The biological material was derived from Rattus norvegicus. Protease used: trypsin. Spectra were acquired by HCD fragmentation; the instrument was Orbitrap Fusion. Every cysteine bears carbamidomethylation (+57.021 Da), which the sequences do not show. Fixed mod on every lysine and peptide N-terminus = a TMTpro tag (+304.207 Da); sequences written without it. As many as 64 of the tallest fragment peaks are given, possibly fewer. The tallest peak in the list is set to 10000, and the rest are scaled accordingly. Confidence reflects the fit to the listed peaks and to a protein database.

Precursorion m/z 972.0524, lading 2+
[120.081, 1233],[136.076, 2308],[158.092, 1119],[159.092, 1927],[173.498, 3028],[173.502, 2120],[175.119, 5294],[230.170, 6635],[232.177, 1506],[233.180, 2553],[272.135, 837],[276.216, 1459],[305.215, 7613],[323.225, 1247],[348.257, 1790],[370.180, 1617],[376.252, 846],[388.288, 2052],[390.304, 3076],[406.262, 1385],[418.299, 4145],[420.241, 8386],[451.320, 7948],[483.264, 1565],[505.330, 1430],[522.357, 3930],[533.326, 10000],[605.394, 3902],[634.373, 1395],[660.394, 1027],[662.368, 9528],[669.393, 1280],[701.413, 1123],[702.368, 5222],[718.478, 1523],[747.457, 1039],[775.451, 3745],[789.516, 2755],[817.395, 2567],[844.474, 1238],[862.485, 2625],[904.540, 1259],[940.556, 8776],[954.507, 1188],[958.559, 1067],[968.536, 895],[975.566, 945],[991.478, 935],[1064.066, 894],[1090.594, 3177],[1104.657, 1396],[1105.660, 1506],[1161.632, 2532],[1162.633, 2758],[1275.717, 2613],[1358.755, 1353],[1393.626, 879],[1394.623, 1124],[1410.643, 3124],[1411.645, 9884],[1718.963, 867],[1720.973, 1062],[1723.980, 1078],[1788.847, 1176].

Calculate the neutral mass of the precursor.
1942.090 Da, calculated as (m/z − 1.00728) × 2.

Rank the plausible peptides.
DLEISIDALM(ox)AK (prob. 99%)

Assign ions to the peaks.
- y1 +K, 451.320
- y2 +A, 522.357
- y3 +M(ox), 669.393
- y6 +DAL, 968.536
- b1 +D, 420.241
- b2 +L, 533.326
- b3 +E, 662.368
- b4 +I, 775.451
- b5 +S, 862.485
- b6 +I, 975.566
- b7 +D, 1090.594
- b8 +A, 1161.632
- y3-CH4SO, 605.394
- y4-CH4SO, 718.478
- y5-CH4SO, 789.516
- y6-CH4SO, 904.540
- y8-CH4SO, 1104.657
- b5-H2O, 844.474
- a2, 505.330
- a3, 634.373
- a4, 747.457
- intact tag, 305.215
- y8-CH4SO iso1, 1105.660
- b8 iso1, 1162.633
Likely interfering peptide: IDPAYFDDNWLNR/2 at m/z 971.98, with y1 175.119, b4 701.413, y5 702.368, y6 817.395, y11 1410.643